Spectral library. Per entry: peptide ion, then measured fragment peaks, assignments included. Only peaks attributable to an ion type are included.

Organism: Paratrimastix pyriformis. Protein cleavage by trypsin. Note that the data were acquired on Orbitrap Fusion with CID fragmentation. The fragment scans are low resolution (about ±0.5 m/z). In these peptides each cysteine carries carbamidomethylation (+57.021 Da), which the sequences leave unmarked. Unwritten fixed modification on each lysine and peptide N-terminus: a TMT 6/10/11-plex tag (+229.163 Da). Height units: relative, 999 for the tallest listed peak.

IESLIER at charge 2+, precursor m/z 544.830
914.62; 999 [b6] / 785.49; 702 [b5] / 672.33; 619 [b4] / 535.86; 523 [parent-H2O++] / 746.48; 454 [y6] / 617.41; 398 [y5] / 472.35; 350 [b2] / 175.16; 332 [y1] /
343.24; 222 [b1] / 559.27; 143 [b3] / 315.21; 130 [a1] / 530.09; 122 [y4] / 644.44; 80 [a4] / 287.18; 80 [y2-NH3] / 444.39; 48 [a2] / 400.26; 47 [y3-NH3] /
757.53; 36 [a5] / 786.62; 35 [b5 isotope] / 304.21; 32 [y2] / 417.28; 30 [y3] / 673.17; 26 [b4 isotope]
ID confidence: good, 95%

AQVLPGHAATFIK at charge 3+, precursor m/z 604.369
598.35; 999 [parent-H2O+++] / 502.31; 928 [b8++] / 466.90; 734 [b7++] / 718.44; 651 [b12++] / 489.32; 613 [y2] / 588.40; 538 [b10++] / 641.54; 522 [b4] / 376.34; 516 [y1] /
737.48; 493 [y4] / 808.41; 485 [y5] / 636.38; 480 [y3] / 879.46; 259 [y6] / 661.90; 243 [b11++] / 795.62; 144 [b6] / 709.67; 130 [b12-H2O++] / 790.48; 90 [y5-H2O] /
932.46; 74 [b7] / 809.49; 72 [y5 isotope]
ID confidence: firm, 99%

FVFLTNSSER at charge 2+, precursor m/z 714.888
706.09; 999 [parent-H2O++] / 953.63; 969 [y8] / 1052.74; 808 [y9] / 693.30; 636 [y6] / 377.34; 599 [b1] / 476.33; 508 [b2] / 623.37; 456 [b3] / 736.44; 386 [b4] /
1254.79; 327 [b9] / 806.48; 302 [y7] / 837.62; 287 [b5] / 349.25; 188 [a1] / 951.55; 169 [b6] / 1038.65; 159 [b7] / 448.36; 139 [a2] / 592.23; 127 [y5] /
1236.82; 114 [b9-H2O] / 478.22; 74 [y4] / 933.66; 66 [b6-H2O] / 595.33; 65 [a3] / 819.48; 64 [b5-H2O] / 1107.76; 63 [b8-H2O] / 1125.71; 60 [b8] / 575.25; 58 [y5-NH3] /
1226.81; 54 [a9] / 1255.79; 54 [b9 isotope] / 374.19; 38 [y3-NH3] / 461.34; 33 [y4-NH3] / 477.22; 32 [b2 isotope] / 287.19; 29 [y2-NH3] / 936.51; 26 [y8-NH3]
ID confidence: firm, 99%

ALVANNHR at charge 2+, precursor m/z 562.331
553.62; 999 [parent-H2O++] / 949.60; 231 [b7] / 823.58; 129 [y7] / 710.33; 125 [y6] / 513.30; 119 [b3] / 301.24; 111 [b1] / 812.45; 93 [b6] / 611.33; 90 [y5] /
175.16; 90 [y1] / 414.34; 88 [b2] / 540.26; 87 [y4] / 921.57; 60 [a7] / 584.36; 43 [b4] / 312.13; 37 [y2] / 541.42; 34 [y4 isotope] / 386.31; 30 [a2] /
426.30; 27 [y3]
ID confidence: firm, 99%

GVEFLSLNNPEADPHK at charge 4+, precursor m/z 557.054
305.81; 999 [y3++] / 625.74; 922 [y9++] / 511.86; 917 [y7++] / 726.14; 828 [y11++] / 484.51; 503 [y11+++] / 602.52; 437 [b9++] / 662.26; 387 [b4] / 569.29; 306 [y8++] /
682.34; 268 [y10++] / 545.59; 216 [b8++] / 957.64; 212 [b7-H2O] / 775.40; 198 [b5] / 958.60; 141 [b7-H2O isotope] / 844.40; 137 [b6-H2O] / 776.53; 124 [b5 isotope] / 862.46; 120 [b6] /
515.34; 119 [b3] / 663.13; 111 [b4 isotope]
ID confidence: firm, 99%

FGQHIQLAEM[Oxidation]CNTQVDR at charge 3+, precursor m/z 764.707
470.98; 999 [b6++] / 527.48; 543 [b7++] / 562.67; 531 [b8++] / 627.65; 412 [b9++] / 699.38; 344 [b4] / 701.28; 337 [b10++] / 350.45; 328 [b4++] / 732.26; 256 [y6] /
1002.39; 237 [b15++] / 406.83; 208 [b5++] / 1059.76; 196 [b16++] / 812.44; 176 [b5] / 1039.37; 152 [y8] / 892.35; 145 [y7] / 1168.47; 135 [y9] / 838.02; 130 [b12++] /
952.75; 112 [b14++] / 389.14; 103 [y3] / 888.77; 94 [b13++] / 700.28; 92 [b4 isotope] / 618.22; 89 [y5] / 290.25; 88 [y2] / 879.60; 70 [b13-H2O++] / 1053.65; 70 [b7] /
813.54; 65 [b5 isotope] / 520.18; 65 [y8++] / 893.43; 62 [y7 isotope]
ID confidence: firm, 99%